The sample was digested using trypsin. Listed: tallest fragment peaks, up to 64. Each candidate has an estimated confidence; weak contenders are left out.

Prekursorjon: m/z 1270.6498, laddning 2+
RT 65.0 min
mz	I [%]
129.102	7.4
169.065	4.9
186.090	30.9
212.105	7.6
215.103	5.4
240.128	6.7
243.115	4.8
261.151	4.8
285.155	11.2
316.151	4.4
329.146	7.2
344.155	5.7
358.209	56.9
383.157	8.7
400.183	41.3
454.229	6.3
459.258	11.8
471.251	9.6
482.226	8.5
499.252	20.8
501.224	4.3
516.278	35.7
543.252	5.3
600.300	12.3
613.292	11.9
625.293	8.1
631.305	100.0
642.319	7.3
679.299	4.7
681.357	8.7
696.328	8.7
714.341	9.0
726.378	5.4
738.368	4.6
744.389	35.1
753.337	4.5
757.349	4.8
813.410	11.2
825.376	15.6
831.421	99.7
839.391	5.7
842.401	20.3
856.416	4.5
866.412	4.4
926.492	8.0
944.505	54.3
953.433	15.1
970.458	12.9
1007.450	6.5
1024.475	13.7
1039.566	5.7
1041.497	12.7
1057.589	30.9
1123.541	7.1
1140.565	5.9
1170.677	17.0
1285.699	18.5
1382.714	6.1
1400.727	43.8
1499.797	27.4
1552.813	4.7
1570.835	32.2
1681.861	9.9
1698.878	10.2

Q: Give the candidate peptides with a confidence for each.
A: ANVDVTNQQAVDDLLLSLDGTPNK (0.99)

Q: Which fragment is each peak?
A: 129.102 [y1-H2O] | 186.090 [b2] | 215.103 [internal-VD] | 285.155 [b3] | 316.151 [internal-DVT] | 329.146 [internal-NVD] | 344.155 [internal-TNQ] | 358.209 [y3] | 383.157 [b4-NH3] | 400.183 [b4] | 459.258 [y4] | 482.226 [b5-NH3] | 499.252 [b5] | 516.278 [y5] | 600.300 [b6] | 613.292 [y6-H2O] | 631.305 [y6] | 696.328 [b7-H2O] | 714.341 [b7] | 726.378 [y7-H2O] | 744.389 [y7] | 813.410 [y8-H2O] | 825.376 [b8-NH3] | 831.421 [y8] | 842.401 [b8] | 926.492 [y9-H2O] | 944.505 [y9] | 953.433 [b9-NH3] | 970.458 [b9] | 1024.475 [b10-NH3] | 1041.497 [b10] | 1057.589 [y10] | 1123.541 [b11-NH3] | 1140.565 [b11] | 1170.677 [y11] | 1285.699 [y12] | 1382.714 [y13-H2O] | 1400.727 [y13] | 1499.797 [y14] | 1552.813 [y15-H2O] | 1570.835 [y15] | 1681.861 [y16-NH3] | 1698.878 [y16]

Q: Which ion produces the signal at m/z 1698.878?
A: The ion observed at m/z 1698.878 is y16. It represents the last 16 residues (QAVDDLLLSLDGTPNK), charge 1+.

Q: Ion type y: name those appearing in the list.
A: y3, y4, y5, y6, y7, y8, y9, y10, y11, y12, y13, y14, y15 and y16.

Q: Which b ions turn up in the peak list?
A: b2, b3, b4, b5, b6, b7, b8, b9, b10 and b11.

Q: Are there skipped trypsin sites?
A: No, none.